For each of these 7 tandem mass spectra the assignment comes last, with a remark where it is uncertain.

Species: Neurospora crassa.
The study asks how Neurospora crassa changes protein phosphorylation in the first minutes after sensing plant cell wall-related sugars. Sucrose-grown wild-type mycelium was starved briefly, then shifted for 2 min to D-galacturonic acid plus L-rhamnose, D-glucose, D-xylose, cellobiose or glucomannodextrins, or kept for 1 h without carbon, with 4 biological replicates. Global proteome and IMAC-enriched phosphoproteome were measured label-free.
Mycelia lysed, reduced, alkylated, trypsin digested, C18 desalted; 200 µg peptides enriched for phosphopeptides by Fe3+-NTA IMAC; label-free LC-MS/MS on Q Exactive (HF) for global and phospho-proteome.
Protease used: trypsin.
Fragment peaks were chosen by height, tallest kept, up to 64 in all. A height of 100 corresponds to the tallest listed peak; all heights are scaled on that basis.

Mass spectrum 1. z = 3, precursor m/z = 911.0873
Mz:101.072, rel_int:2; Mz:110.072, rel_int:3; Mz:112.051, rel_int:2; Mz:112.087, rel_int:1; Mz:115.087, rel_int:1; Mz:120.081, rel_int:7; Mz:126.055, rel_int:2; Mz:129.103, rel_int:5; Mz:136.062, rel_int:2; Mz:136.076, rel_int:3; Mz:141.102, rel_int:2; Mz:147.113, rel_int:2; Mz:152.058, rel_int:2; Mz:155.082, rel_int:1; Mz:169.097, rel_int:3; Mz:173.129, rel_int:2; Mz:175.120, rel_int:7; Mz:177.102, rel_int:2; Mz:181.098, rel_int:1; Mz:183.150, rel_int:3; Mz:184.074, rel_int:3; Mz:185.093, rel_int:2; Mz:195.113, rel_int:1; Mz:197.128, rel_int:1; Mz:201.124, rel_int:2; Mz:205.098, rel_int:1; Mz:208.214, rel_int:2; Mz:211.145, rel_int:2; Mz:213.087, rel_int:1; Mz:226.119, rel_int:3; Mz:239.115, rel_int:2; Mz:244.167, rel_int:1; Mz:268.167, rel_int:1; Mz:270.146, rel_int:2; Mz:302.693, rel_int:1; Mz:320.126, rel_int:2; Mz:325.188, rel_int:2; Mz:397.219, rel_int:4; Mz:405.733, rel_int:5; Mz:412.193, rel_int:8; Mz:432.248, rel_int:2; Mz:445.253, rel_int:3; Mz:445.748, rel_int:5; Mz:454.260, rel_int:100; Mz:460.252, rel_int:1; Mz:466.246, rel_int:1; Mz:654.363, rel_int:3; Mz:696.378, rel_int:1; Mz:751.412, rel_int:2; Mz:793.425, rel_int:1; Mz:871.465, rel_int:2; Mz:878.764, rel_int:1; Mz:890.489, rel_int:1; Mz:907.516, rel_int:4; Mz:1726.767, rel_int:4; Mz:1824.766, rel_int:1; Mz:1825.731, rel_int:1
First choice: none found

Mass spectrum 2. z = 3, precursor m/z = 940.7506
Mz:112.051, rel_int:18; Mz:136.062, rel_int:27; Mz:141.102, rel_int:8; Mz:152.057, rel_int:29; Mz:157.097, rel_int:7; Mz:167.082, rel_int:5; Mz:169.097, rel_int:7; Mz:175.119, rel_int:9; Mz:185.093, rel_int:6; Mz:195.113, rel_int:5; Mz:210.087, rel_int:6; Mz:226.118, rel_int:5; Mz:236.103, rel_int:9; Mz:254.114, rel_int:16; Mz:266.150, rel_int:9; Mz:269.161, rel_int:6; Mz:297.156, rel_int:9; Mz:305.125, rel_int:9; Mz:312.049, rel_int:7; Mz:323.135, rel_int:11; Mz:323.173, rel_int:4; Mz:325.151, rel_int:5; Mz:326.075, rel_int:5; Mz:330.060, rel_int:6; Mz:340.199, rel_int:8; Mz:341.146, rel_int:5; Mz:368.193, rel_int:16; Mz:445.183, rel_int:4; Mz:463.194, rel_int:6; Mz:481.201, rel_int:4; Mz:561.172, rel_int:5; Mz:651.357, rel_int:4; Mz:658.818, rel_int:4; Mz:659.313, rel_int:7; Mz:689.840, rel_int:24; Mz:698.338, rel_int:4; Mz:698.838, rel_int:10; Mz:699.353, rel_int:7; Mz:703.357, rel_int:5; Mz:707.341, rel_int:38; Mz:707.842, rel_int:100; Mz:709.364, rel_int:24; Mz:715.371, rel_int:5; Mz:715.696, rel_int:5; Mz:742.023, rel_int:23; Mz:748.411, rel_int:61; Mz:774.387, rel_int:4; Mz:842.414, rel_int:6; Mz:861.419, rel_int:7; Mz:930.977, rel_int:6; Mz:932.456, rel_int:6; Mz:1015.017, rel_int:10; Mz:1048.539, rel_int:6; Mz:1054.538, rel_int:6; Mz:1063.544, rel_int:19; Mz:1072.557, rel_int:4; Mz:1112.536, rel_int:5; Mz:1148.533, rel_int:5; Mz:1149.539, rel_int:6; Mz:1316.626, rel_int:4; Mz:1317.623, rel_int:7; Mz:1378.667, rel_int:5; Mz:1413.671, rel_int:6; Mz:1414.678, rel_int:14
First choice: ASS(+79.97)PSSPPAGGSTGVSSARPSS(+79.97)PPPPGGAR
Probability correct: 30%
Could also be: ASS(+79.97)PSSPPAGGSTGVSSARPS(+79.97)SPPPPGGAR (prob. 10%); ASS(+79.97)PSSPPAGGSTGVSS(+79.97)ARPSSPPPPGGAR (prob. 10%); AS(+79.97)SPSSPPAGGSTGVSSARPSS(+79.97)PPPPGGAR (prob. 5%); something else (prob. 45%)
Fragment assignments, taking the likeliest candidate:
175.119  y1
226.118  int PAG
266.150  int PPA
323.173  int PPAG
325.151  b4-H3PO4
326.075  b3
651.357  y7
698.338  y14-H2O^2
707.341  y14^2
748.411  y8
930.977  y21-H3PO4^2
1015.017  y23-H3PO4^2
1063.544  y24-H3PO4^2
1112.536  y24^2
1413.671  y14

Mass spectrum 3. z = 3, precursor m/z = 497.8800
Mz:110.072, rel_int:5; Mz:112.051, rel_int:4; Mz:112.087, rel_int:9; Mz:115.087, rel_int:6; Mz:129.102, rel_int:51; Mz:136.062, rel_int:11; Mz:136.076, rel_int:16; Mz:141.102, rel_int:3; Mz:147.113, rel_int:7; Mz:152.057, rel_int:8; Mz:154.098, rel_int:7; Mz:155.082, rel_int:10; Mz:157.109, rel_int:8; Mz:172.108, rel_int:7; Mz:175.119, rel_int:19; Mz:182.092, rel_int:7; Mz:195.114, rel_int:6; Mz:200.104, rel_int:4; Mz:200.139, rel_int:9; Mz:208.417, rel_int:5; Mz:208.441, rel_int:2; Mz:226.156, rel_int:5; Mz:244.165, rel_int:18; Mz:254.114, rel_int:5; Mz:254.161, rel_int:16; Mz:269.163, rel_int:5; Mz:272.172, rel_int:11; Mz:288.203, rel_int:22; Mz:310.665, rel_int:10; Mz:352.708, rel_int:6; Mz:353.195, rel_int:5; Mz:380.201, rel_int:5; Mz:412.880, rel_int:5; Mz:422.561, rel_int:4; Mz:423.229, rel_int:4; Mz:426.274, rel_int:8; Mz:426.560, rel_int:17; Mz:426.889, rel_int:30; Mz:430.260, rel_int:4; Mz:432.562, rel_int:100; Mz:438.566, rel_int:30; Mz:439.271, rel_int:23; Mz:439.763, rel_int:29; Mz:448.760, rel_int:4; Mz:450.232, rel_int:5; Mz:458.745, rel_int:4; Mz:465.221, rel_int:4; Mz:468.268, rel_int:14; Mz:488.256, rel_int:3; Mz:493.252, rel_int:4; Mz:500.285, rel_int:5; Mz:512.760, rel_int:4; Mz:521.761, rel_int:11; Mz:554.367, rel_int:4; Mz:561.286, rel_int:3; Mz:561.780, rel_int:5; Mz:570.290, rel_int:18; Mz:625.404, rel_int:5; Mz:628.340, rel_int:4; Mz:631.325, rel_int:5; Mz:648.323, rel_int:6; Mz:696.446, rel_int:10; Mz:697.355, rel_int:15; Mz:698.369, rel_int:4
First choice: RPGS(+79.97)AAS(+79.97)GYGRPR
Probability correct: 90%
Fragment assignments:
112.087  imm R-NH3
136.076  imm Y
157.109  y1-H2O
175.119  y1
254.161  b2
272.172  y2
353.195  y6^2
380.201  b4-H3PO4
423.229  y8-H3PO4^2
458.745  y9-H3PO4^2
465.221  precursor-H3PO4^3
468.268  y4-NH3
631.325  y5-NH3

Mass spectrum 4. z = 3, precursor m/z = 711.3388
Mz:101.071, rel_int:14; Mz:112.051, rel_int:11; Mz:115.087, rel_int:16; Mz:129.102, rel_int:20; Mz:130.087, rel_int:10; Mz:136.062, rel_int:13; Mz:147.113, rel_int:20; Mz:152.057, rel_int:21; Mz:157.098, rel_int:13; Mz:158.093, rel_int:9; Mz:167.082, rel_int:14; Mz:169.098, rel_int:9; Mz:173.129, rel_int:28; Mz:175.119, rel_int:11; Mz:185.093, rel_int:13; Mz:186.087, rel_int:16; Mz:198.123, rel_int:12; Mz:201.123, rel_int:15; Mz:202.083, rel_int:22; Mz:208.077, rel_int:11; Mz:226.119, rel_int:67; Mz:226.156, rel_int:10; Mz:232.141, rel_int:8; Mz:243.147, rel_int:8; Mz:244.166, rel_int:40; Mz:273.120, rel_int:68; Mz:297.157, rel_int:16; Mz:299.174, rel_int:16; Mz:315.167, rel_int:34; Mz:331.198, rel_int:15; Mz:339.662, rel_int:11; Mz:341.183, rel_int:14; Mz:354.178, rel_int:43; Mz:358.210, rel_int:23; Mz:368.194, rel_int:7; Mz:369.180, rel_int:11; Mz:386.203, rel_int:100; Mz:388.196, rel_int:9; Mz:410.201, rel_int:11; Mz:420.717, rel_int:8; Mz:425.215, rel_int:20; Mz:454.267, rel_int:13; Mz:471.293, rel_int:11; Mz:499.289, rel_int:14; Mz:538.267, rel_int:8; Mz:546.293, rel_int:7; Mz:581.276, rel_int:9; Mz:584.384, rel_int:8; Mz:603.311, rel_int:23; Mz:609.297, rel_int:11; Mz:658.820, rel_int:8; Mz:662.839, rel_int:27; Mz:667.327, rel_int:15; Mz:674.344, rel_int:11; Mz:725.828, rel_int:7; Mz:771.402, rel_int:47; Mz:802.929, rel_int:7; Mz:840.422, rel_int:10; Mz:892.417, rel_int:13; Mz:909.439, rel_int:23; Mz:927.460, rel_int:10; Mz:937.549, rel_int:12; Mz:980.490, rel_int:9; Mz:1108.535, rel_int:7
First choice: ISNAIPSPQQASS(+79.97)PAGSQSPK
Probability correct: 90%
Could also be: ISNAIPSPQQAS(+79.97)SPAGSQSPK (prob. 5%)
Fragment assignments, taking the likeliest candidate:
101.071  imm Q
129.102  y1-H2O
130.087  y1-NH3
147.113  y1
157.098  y3-H2O^2
158.093  int NA-CO
167.082  int PS-H2O
169.098  int PA
173.129  a2
185.093  int PS
186.087  int NA
198.123  int PQ-CO
201.123  b2
202.083  int SN
226.119  int PQ
226.156  y2-H2O
244.166  y2
273.120  int SNA
297.157  b3-H2O
299.174  int NAI
315.167  b3
331.198  y3
354.178  int PQQ
358.210  a4
368.194  b4-H2O
369.180  b4-NH3
386.203  b4
410.201  int PSPQ
420.717  y9-H3PO4^2
425.215  int PQQA
471.293  a5
499.289  b5
538.267  int PSPQQ
546.293  y5
603.311  y6
609.297  int PSPQQA
674.344  y7
771.402  y8
840.422  y9-H3PO4
927.460  y10-H3PO4

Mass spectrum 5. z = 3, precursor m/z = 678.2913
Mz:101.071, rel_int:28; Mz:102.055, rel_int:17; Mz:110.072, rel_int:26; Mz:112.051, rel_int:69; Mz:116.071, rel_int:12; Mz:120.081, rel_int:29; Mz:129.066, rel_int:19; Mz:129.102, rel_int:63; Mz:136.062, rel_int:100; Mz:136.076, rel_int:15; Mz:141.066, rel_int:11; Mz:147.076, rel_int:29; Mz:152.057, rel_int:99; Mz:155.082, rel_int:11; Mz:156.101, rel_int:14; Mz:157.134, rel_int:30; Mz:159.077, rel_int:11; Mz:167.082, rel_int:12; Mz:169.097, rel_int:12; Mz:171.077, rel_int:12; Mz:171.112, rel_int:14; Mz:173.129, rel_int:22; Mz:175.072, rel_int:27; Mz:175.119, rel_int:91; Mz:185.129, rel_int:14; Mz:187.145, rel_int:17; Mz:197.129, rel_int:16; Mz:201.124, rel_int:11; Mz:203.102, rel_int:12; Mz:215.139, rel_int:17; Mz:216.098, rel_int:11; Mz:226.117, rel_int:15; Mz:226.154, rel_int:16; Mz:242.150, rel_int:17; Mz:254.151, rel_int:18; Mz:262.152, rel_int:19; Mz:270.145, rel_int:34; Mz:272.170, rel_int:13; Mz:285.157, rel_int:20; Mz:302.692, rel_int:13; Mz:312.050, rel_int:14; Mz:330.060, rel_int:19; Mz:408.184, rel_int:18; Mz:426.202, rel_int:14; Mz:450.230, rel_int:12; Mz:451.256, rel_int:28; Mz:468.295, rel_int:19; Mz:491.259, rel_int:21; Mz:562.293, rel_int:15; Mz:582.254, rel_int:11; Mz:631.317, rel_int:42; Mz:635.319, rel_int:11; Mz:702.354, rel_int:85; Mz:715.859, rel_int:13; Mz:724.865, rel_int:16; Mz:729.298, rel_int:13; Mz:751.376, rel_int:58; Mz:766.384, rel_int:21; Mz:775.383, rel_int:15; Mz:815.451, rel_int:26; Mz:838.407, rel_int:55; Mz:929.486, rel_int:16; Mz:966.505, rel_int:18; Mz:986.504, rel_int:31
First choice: SSLTS(+79.97)GS(+79.97)SSIKSPGFSTSR
Probability correct: 15%
Could also be: SSLT(+79.97)S(+79.97)GSSSIKSPGFSTSR (prob. 10%); SSLTS(+79.97)GSS(+79.97)SIKSPGFSTSR (prob. 10%); SSLT(+79.97)SGS(+79.97)SSIKSPGFSTSR (prob. 10%); something else (prob. 55%)
Fragment assignments, taking the likeliest candidate:
120.081  imm F
147.076  a2
175.072  b2
175.119  y1
262.152  y2
270.145  b3-H2O
450.230  y4
751.376  y7
838.407  y8
966.505  y9

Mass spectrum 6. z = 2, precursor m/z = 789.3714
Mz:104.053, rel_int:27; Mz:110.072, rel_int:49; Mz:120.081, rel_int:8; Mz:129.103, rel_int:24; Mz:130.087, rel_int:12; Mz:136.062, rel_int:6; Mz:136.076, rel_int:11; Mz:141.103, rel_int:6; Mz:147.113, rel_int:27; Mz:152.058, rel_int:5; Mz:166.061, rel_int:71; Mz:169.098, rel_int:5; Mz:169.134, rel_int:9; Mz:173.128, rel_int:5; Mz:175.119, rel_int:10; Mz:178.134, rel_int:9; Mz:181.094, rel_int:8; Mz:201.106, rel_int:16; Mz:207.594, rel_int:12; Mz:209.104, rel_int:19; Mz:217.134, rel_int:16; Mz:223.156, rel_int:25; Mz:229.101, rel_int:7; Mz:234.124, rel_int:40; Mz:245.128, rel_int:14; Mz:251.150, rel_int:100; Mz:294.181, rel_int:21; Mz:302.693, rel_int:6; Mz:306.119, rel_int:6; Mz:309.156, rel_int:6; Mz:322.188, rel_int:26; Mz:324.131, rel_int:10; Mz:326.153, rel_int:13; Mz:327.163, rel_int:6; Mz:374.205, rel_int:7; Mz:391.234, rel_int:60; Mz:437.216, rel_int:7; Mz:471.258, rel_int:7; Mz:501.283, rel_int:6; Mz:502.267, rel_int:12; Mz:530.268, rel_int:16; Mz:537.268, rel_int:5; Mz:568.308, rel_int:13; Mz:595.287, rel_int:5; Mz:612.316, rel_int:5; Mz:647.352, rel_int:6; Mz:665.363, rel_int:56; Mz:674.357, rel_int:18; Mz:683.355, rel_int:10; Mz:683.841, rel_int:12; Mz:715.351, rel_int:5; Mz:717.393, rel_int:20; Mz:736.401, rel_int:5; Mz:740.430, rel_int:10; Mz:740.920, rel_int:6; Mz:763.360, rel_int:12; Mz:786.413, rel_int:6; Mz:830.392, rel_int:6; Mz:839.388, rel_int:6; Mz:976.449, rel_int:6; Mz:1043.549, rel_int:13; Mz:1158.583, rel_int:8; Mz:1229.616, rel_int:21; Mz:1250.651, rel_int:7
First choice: IHADGTVS(+79.97)PTQPFK
Probability correct: 98%
Fragment assignments:
110.072  imm H
120.081  imm F
129.103  y1-H2O
130.087  y1-NH3
147.113  y1
209.104  int HA
217.134  int PF-CO
223.156  a2
245.128  int PF
251.150  b2
294.181  y2
322.188  b3
324.131  int HAD
374.205  y3-NH3
391.234  y3
437.216  b4
501.283  y4-H2O
502.267  y4-NH3
595.287  b6
683.841  y13-H3PO4^2
717.393  y6
786.413  y7-H3PO4
1043.549  y10-H3PO4
1158.583  y11-H3PO4
1229.616  y12-H3PO4

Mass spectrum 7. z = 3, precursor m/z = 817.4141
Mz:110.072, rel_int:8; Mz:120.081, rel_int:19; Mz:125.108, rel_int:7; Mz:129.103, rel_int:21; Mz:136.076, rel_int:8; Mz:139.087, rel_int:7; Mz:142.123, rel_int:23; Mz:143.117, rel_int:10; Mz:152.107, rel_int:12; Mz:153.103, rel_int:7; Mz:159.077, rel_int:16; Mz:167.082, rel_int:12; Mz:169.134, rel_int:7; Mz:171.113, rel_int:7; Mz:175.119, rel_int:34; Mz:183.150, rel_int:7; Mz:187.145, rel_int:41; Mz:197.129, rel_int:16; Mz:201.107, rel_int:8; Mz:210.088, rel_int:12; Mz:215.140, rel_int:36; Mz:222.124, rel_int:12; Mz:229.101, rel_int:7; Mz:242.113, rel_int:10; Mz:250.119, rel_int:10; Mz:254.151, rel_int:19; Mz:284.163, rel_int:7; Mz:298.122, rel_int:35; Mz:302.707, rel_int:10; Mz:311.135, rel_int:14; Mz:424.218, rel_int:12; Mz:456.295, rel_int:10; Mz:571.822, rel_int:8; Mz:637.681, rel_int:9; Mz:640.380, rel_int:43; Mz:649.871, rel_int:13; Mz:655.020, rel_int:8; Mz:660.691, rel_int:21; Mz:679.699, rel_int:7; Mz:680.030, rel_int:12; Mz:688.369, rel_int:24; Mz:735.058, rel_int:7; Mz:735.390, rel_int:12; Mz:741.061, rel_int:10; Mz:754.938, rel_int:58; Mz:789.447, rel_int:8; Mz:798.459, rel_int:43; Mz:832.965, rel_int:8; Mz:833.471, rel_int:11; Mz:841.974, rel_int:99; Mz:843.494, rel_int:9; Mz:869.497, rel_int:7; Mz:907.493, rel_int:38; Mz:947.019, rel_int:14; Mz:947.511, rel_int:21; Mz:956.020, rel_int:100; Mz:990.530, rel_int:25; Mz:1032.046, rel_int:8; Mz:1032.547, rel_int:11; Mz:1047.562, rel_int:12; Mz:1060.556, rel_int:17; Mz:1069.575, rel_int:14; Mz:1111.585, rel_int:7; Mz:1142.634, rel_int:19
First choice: LTGTS(+79.97)PMSSPIRPGYGKPSPLAR
Probability correct: 98%
Fragment assignments:
136.076  imm Y
159.077  int TG
175.119  y1
187.145  a2
197.129  b2-H2O
201.107  int PM-CO
215.140  b2
229.101  int PM
254.151  b3-H2O
456.295  y4
571.822  y11^2
640.380  y6
649.871  y12^2
754.938  y14^2
789.447  y15-H2O^2
798.459  y15^2
832.965  y16-H2O^2
833.471  y16-H2O^2 M+1
841.974  y16^2
907.493  y17^2
947.019  y18-H2O^2
947.511  y18-NH3^2
956.020  y18^2
990.530  y19-H3PO4^2
1069.575  y21-H3PO4^2
1142.634  y11